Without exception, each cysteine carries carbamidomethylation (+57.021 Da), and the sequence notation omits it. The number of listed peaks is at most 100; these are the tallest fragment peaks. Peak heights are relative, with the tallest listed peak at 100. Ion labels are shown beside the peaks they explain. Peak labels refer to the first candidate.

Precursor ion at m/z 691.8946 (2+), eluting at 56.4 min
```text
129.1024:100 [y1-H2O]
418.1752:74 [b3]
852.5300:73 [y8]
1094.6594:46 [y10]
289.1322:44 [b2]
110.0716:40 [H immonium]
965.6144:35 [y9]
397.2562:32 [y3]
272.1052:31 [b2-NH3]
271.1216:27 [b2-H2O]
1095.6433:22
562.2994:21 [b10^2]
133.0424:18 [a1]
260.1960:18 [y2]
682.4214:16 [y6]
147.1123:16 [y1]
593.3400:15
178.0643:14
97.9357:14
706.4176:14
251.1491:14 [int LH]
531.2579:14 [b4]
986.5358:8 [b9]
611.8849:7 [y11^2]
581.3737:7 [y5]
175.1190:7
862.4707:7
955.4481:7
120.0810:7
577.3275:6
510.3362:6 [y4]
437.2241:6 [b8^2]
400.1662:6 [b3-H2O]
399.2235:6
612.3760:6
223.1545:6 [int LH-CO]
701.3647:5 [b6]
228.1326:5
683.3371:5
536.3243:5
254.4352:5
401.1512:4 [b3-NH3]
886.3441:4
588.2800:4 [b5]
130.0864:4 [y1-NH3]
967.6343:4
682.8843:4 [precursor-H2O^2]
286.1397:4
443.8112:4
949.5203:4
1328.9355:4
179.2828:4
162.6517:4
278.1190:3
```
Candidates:
1. CKEIGITALHIK	0.99
Mods: only the fixed ones | Chemical formula: C61H107N17O17S | Mass error: -0.4 ppm | Bonds covered: 11 of 11 | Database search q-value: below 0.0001 | From protein: 40S ribosomal protein S14 (NEMVEDRAFT_v1g165664, A7S2J5) | Taxon: Nematostella vectensis | Residues whose order the peaks leave open: none

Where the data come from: The sample was obtained from Nematostella vectensis. Protein cleavage by trypsin. The mass spectrometer used was Q Exactive, with HCD as the fragmentation method.